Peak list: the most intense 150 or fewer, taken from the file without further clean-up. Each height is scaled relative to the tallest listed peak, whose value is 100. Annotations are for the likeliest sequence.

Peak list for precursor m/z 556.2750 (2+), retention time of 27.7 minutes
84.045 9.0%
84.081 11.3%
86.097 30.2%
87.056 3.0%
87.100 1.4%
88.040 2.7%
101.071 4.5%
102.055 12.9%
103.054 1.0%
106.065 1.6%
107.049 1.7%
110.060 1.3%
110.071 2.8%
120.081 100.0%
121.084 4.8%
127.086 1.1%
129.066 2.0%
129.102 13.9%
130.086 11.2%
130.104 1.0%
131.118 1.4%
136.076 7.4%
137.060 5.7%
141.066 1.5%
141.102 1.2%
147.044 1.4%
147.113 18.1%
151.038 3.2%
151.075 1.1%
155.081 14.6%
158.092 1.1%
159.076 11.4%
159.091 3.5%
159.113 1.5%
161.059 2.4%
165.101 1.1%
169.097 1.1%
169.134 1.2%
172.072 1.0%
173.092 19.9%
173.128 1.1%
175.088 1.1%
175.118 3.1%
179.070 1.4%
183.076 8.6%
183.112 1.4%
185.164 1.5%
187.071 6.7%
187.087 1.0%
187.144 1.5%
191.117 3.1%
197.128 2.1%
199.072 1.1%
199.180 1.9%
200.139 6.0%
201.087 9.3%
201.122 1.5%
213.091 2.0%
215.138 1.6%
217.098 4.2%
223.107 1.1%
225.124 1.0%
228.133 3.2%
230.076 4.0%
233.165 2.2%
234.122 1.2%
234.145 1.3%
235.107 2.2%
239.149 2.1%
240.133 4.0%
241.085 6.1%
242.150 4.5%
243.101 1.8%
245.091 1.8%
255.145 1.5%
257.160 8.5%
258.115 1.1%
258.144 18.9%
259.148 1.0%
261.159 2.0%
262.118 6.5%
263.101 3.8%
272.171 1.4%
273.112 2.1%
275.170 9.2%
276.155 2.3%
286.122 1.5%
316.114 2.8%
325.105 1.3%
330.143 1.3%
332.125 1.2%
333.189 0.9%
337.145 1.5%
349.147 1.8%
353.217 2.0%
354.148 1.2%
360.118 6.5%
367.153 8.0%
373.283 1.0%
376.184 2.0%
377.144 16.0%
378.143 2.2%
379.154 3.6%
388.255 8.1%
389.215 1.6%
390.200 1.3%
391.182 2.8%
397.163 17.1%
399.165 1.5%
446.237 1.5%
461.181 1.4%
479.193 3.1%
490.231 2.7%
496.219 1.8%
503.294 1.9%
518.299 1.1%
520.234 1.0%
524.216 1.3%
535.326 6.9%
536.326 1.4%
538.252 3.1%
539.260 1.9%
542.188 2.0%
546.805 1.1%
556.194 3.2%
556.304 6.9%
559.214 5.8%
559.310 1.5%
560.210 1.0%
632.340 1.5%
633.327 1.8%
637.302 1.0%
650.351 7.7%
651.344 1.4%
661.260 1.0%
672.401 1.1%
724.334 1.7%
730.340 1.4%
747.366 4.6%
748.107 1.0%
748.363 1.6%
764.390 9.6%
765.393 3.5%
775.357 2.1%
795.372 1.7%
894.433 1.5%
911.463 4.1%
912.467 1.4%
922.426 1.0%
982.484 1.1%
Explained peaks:
mz,ion
147.113,y1 +K
275.170,y2 +Q
388.255,y3 +L
535.326,y4 +F
650.351,y5 +D
764.390,y6 +N
911.463,y7 +F
201.087,b2 +EA
129.102,y1-H2O
130.086,y1-NH3
257.160,y2-H2O
258.144,y2-NH3
518.299,y4-NH3
632.340,y5-H2O
633.327,y5-NH3
747.366,y6-NH3
894.433,y7-NH3
183.076,b2-H2O
330.143,b3-H2O
559.214,b5-H2O
102.055,a1
173.092,a2
230.076,int. ND
233.165,int. FL-CO
234.122,int. FN-CO
235.107,int. DF-CO
242.150,int. LQ
261.159,int. FL
262.118,int. FN
263.101,int. DF
376.184,int. DFL
377.144,int. FND
389.215,int. FLQ
490.231,int. NDFL
524.216,int. FNDF
84.045,imm E-H2O
84.081,imm K-NH3
86.097,imm L/I
87.056,imm N
88.040,imm D
101.071,imm Q
120.081,imm F
87.100,imm L/I iso1
121.084,imm F iso1
130.104,y1-H2O iso1
259.148,y2-NH3 iso1
536.326,y4 iso1
748.363,y6-NH3 iso1
765.393,y6 iso1
912.467,y7 iso1
ID: EAFNDFLQK - confident, 99%
Chemical formula: C51H74N12O16 | Theoretical neutral mass: 1110.5346 Da | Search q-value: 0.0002 | Source protein: Uncharacterized protein (PF3D7_0520800, A0A5K1K8L5) | Neutral mass: 1110.535 Da | Residues the ladder does not order: E1-A2

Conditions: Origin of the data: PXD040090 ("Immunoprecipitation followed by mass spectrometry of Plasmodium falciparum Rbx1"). The biological source of the sample is Plasmodium falciparum 3D7. Interaction partners of the Plasmodium falciparum RING-box protein Rbx1 were identified by Myc-Trap immunoprecipitation from parasites episomally expressing myc-tagged PfRbx1. Wild type D10 parasites processed the same way served as the control, with three experiments each. Recorded for this sample: treatment: Myc-Trap immunoprecipitation; extract: anti-Myc immunoprecipitate eluate. Proteins were digested with trypsin. These are HCD spectra acquired on Q Exactive HF.